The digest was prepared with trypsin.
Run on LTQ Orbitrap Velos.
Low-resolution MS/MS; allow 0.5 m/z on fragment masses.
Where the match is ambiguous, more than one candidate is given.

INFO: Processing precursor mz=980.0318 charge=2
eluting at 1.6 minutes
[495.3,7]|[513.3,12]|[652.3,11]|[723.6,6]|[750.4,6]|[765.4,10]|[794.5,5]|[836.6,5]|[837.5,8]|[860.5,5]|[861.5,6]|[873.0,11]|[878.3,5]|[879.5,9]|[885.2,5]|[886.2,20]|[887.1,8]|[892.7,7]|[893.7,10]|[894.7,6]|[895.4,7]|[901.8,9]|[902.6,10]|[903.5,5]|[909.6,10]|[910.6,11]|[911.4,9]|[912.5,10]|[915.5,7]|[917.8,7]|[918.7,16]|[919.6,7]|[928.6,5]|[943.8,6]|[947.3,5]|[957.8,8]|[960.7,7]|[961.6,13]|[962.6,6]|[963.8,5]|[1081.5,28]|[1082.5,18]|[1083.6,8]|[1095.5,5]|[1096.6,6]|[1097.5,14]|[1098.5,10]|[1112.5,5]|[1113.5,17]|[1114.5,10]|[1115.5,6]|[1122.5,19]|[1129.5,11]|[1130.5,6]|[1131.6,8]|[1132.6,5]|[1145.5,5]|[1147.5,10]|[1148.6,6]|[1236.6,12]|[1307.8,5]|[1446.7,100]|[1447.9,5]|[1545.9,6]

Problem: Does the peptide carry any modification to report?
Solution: No.

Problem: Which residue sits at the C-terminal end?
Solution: R = arginine.

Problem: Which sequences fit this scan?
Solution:
- TLAQVPINPLFITDFNR - almost certain, 99%

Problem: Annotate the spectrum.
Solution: b5-H2O = 495.3 | b5 = 513.3 | y5 = 652.3 | y6 = 765.4 | b8 = 837.5 | y15^2+ = 873.0 | y7-NH3 = 895.4 | y7 = 912.5 | y9 = 1122.5 | y10 = 1236.6 | b12 = 1307.8 | y12 = 1446.7 | y12 isotope = 1447.9 | y13 = 1545.9